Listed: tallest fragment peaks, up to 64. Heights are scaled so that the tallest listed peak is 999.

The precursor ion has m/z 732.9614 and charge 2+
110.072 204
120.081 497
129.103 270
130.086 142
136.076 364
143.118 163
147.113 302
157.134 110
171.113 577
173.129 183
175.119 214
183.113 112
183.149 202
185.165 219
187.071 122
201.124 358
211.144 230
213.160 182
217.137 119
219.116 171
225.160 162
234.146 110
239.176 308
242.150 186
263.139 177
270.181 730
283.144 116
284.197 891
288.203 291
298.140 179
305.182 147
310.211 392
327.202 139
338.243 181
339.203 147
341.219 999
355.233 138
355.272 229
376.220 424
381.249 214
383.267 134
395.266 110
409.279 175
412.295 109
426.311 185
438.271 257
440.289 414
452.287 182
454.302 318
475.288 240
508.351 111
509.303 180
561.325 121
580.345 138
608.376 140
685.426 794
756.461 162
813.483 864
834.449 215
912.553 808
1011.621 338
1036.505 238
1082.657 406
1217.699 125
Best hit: IGLVAVVGAPLVAASK - 0.99
Calculated monoisotopic mass: 1463.9076 Da
Matched intensity: 60%
Bond coverage: 13 of 15
Neutral mass: 1463.908 Da
Residues whose order the peaks leave open: I1-G2, P10-L11
Peak identities:
110.072 204 unknown
120.081 497 unknown
129.103 270 y_1-H2O
130.086 142 y_1-NH3
136.076 364 unknown
143.118 163 a_2
147.113 302 y_1
157.134 110 unknown
171.113 577 b_2
173.129 183 unknown
175.119 214 unknown
183.113 112 unknown
183.149 202 unknown
185.165 219 unknown
187.071 122 unknown
201.124 358 unknown
211.144 230 unknown
213.160 182 unknown
217.137 119 unknown
219.116 171 unknown
225.160 162 unknown
234.146 110 y_2
239.176 308 unknown
242.150 186 internal VAA
263.139 177 unknown
270.181 730 internal GLV
283.144 116 unknown
284.197 891 b_3
288.203 291 unknown
298.140 179 unknown
305.182 147 y_3
310.211 392 internal PLV
327.202 139 internal AVVG
338.243 181 unknown
339.203 147 internal GAPL
341.219 999 internal GLVA
355.233 138 internal LVAA
355.272 229 a_4
376.220 424 y_4
381.249 214 internal APLV
383.267 134 b_4
395.266 110 unknown
409.279 175 unknown
412.295 109 unknown
426.311 185 a_5
438.271 257 unknown
440.289 414 unknown
452.287 182 internal PLVAA
454.302 318 b_5
475.288 240 y_5
508.351 111 unknown
509.303 180 unknown
561.325 121 unknown
580.345 138 unknown
608.376 140 unknown
685.426 794 y_7
756.461 162 y_8
813.483 864 y_9
834.449 215 unknown
912.553 808 y_10
1011.621 338 y_11
1036.505 238 unknown
1082.657 406 y_12
1217.699 125 unknown

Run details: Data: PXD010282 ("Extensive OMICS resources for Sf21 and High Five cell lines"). The study covers Spodoptera frugiperda and Trichoplusia ni. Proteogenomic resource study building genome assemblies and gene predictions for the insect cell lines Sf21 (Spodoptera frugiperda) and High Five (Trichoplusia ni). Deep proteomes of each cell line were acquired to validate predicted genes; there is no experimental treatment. Experimental condition: strain: Sf21; material: cells; extract: tryptic peptides, high pH reversed-phase prefractionated; method: MaxQuant Andromeda peak list, HCD FTMS. The protease here was trypsin. Processing: isotope clusters collapsed and converted to charge 1; other peaks left as measured.